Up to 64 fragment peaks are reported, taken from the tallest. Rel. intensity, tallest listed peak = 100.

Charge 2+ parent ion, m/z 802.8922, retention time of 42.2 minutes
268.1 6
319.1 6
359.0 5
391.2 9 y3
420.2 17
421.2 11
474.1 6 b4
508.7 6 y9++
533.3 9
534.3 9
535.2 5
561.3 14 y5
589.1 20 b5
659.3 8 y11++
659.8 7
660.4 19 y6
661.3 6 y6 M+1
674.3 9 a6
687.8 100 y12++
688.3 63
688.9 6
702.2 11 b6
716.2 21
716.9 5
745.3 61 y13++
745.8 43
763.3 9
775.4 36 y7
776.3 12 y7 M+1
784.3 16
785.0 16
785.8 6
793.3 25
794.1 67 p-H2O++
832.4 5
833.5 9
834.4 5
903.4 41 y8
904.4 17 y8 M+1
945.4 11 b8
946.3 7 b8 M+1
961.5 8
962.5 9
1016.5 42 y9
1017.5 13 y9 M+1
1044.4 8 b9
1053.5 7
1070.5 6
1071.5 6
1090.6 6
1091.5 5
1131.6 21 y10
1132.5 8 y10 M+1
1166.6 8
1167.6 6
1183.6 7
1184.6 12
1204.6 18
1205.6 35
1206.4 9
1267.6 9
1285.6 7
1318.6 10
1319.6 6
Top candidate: DDGWDIKDVAVLCR (99%)
Formula: C69H109N19O23S
Calculated mass: 1603.7664 Da
Precursor error: +2.1 ppm
Explained intensity: 53%
Cleavages seen: 10 of 13
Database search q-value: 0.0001
Protein's organism: Homo sapiens
Observed mass: 1603.770 Da
Order not shown by the fragments: A10-V11, L12-R14

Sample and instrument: Sample origin: Homo sapiens. The peptides come from proteins digested with trypsin. MS instrument: LTQ Orbitrap Velos. Fragment tolerance: 0.5 m/z.